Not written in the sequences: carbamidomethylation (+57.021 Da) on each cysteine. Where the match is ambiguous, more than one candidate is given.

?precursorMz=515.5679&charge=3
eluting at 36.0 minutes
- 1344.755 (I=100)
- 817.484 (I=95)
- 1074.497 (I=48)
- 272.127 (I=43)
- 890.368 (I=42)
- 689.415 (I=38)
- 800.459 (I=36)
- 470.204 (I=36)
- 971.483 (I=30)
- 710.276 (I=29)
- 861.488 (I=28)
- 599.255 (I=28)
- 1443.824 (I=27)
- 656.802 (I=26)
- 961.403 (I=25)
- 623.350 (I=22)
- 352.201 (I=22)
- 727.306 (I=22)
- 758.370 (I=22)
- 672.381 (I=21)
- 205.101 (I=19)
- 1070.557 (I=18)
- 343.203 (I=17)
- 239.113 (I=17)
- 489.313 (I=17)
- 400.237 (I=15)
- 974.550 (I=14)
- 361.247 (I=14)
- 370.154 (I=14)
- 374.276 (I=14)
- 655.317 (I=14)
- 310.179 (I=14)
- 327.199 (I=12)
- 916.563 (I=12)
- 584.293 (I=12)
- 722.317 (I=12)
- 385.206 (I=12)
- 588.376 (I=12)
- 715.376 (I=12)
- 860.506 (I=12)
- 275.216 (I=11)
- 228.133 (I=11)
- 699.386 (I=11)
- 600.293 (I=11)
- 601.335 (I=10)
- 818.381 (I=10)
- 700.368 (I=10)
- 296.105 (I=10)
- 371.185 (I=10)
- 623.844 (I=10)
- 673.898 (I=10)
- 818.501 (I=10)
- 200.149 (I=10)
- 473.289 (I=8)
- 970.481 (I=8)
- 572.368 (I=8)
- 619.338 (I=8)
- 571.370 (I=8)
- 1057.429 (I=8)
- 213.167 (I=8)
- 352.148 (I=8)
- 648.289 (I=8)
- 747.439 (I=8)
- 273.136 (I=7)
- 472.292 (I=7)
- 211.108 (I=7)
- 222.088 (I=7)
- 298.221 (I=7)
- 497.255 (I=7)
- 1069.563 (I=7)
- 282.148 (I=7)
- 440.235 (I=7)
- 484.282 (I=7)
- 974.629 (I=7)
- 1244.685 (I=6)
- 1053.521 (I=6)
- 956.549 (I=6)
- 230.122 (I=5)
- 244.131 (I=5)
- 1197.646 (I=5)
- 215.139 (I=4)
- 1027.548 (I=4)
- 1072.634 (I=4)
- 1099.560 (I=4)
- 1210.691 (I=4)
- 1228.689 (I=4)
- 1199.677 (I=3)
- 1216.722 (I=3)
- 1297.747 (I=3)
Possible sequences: {"TMTHLAYQECYK": 0.99}
Modifications: only the fixed ones; Formula: C67H101N17O21S2; Monoisotopic mass: 1543.6799 Da; Precursor mass error: +1.3 ppm; Matched intensity: 26%; Cleavages seen: 9 of 11; Measured neutral mass: 1543.682 Da; Order not fixed by the main ion series: T3-H4, Y11-K12
Explained peaks: {"a2": 205.101, "y2": 310.179, "internal-MTH": 370.154, "y3": 470.204, "b5": 584.293, "y4": 599.255, "y10-NH3++": 648.289, "b6": 655.317, "y10++": 656.802, "y5-NH3": 710.276, "y11++": 722.317, "y5": 727.306, "b7": 818.381, "y6": 890.368, "y7": 961.403, "y8": 1074.497}

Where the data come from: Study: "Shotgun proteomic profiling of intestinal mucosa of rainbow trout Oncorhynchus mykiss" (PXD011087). Species of origin: Oncorhynchus mykiss. Sample conditions: material: posterior intestinal mucosa; treatment: Yersinia ruckeri biotype 1 (CSF007-82) bath exposure; time: 3 days post exposure; extract: FASP tryptic digest. Proteins were digested with trypsin. The measurements were made on TripleTOF 5600.